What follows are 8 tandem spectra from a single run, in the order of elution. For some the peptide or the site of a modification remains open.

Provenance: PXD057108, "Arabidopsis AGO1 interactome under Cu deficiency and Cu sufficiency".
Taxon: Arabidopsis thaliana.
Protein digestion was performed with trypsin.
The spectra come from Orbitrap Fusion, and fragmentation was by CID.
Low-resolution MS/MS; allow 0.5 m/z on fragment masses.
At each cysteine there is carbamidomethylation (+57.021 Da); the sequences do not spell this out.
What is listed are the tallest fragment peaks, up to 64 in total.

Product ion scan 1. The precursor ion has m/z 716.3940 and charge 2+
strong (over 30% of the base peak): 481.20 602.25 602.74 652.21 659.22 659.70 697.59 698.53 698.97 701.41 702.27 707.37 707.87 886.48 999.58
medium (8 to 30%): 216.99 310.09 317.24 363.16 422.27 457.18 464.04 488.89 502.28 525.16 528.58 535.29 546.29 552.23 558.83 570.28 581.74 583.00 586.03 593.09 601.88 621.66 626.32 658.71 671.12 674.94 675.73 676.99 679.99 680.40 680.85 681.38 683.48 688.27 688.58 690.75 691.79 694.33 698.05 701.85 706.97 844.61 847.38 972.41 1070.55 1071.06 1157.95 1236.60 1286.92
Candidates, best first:
1. MRQATAQVLASQK (fairly confident)
Modified residues: none
Precursor error: +4.9 ppm
Share of listed intensity explained: 19%
What each peak is: precursor-H2O 2+ (707.87), b9 (999.58), b6 (659.22), b8 (886.48), b5-H2O (570.28), b10 (1070.55), y5 (546.29), y8 (844.61)

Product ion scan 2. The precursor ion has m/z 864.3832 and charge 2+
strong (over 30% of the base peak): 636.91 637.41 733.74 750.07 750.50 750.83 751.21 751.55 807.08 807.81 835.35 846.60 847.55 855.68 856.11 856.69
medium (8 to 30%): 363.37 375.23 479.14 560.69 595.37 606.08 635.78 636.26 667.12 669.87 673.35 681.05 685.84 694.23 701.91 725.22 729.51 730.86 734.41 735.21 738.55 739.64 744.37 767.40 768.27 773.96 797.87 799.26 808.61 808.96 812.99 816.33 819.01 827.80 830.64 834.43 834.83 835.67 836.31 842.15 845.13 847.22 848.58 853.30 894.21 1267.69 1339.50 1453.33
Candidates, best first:
1. NCDNYQVTKDDVEK (fairly confident)
Modified residues: only the fixed ones
Precursor error: +2.9 ppm
Share of listed intensity explained: 17%
What each peak is: y13 2+ (807.81), precursor-H2O 2+ (855.68), y7 (834.43), y11 2+ (669.87), b7 (894.21), a6 (767.40), y3 (375.23), b5 (667.12), y7-H2O (816.33)

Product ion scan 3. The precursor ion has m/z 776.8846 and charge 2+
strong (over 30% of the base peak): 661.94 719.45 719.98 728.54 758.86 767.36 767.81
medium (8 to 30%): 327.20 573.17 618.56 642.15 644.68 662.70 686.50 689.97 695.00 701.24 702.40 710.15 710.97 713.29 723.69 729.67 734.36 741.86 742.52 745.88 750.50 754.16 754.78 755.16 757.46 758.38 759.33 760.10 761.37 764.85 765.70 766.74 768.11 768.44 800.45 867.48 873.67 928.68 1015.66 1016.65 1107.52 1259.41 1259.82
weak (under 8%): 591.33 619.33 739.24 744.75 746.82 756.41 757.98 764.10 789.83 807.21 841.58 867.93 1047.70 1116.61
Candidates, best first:
1. DDSVRLPSSSSQFK (fairly confident)
Modified residues: none
Precursor error: +1.1 ppm
Share of listed intensity explained: 30%
What each peak is: y12 2+ (661.94), y13 2+ (719.45), precursor-H2O 2+ (767.81), y8 (867.48), y11 2+ (618.56), b5 (573.17), b12 (1259.41), b6 (686.50)

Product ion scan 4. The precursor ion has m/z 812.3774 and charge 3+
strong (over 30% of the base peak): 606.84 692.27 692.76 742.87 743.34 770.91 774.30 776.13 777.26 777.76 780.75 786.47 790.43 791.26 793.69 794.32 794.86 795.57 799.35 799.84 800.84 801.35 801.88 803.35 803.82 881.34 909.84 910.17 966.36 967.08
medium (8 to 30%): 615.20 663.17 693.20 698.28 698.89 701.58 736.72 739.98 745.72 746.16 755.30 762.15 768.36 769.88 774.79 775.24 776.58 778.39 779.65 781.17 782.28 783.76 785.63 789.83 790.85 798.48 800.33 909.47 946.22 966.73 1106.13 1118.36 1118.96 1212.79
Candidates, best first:
1. LSDGMNGYLTPCSGETHPPVFR (fairly confident)
Modified residues: only the fixed ones
Precursor error: +2.4 ppm
Share of listed intensity explained: 19%
What each peak is: y12 2+ (692.76), y14 2+ (799.35), y13 2+ (742.87), y16 2+ (909.84), y17 2+ (966.36), y15 2+ (881.34), y16 3+ (606.84), b13 2+ (698.89), y5 (615.20), y20 2+ (1118.36)

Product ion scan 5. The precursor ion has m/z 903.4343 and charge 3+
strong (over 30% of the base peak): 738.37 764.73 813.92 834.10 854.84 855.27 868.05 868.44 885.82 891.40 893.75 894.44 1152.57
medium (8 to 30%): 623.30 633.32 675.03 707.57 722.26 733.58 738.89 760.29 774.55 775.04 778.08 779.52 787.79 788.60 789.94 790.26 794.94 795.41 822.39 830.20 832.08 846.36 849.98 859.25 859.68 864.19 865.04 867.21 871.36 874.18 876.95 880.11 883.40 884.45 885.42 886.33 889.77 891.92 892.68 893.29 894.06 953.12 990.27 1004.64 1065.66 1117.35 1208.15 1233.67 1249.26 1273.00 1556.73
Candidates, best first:
1. NSENSAASSASNLPILSPSSSGSLSSEK (tentative)
What each peak is: y12 (1152.57), y15 2+ (738.37), b17 2+ (822.39), b15 2+ (722.26), y6-NH3 or y13 2+ (633.32), y16 2+ (794.94), y11 (1065.66), b13 (1233.67), b26-H2O 2+ (1208.15), b16 (1556.73)

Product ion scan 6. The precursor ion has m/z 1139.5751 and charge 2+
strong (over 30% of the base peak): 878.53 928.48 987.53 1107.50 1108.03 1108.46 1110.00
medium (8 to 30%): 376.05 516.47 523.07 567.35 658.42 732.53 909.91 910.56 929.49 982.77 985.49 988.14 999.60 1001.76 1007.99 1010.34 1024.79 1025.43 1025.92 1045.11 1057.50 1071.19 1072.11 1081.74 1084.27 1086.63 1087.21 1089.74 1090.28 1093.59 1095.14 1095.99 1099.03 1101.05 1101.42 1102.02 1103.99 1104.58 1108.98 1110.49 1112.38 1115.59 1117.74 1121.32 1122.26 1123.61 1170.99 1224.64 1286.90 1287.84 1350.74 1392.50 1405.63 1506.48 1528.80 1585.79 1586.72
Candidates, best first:
1. (ac)-M(ox)DAFGIGSSLNQAPVTQDLKK (fairly confident)
Modified residues: acetylation on the N-terminus and oxidation on M1
Precursor error: +2.0 ppm
Share of listed intensity explained: 25%
Protein match: Protein PAT1 homolog (PAT1, Q0WPK4)
Residues: 1-21
What each peak is: y17 2+ (878.53), y8 (928.48), y19 2+ (987.53), y9 (999.60), y15 isotope (1586.72), y8-H2O (910.56), y15 (1585.79), y10-NH3 (1110.49), y11-NH3 (1224.64), b13 (1350.74), y14 (1528.80), b3 (376.05), y8 isotope (929.49), b4 (523.07), y20 2+ (1045.11), y6 (732.53)

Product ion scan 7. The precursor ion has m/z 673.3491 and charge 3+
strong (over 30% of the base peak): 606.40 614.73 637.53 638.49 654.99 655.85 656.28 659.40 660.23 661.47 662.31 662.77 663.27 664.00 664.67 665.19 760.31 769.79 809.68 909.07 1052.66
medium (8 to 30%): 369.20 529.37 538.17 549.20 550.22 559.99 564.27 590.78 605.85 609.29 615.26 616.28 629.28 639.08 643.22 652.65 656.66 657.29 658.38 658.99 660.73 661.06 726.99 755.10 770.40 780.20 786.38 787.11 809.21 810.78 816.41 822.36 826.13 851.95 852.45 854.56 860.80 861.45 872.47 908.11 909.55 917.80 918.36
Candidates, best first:
1. ALLAEALSSEAATLQTEDGK (fairly confident)
Modified residues: none
Precursor error: +2.0 ppm
Share of listed intensity explained: 8%
What each peak is: b13 2+ (614.73), b12 2+ (564.27), y18 2+ (917.80), y17 2+ (860.80), b18 2+ (908.11), y5 (549.20), b4 (369.20)

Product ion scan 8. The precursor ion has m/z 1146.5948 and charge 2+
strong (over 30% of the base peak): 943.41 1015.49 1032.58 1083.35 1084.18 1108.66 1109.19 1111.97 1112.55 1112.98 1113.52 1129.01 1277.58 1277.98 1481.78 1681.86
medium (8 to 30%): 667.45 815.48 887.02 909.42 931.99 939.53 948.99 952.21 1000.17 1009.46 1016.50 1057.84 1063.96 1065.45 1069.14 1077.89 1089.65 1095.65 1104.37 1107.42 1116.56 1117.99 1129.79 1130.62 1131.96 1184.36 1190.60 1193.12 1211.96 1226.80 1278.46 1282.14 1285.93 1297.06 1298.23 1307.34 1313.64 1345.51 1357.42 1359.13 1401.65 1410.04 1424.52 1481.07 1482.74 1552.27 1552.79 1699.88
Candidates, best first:
1. LGVDIIEAGFPAASKDDFEAVK (fairly confident)
Modified residues: none
Precursor error: +2.8 ppm
Share of listed intensity explained: 20%
What each peak is: y12 (1277.58), b11 (1112.55), y14 (1481.78), y16 (1681.86), b10 (1015.49), b17 (1699.88), b10 isotope (1016.50), y14 isotope (1482.74), y15 (1552.79), y13 (1424.52)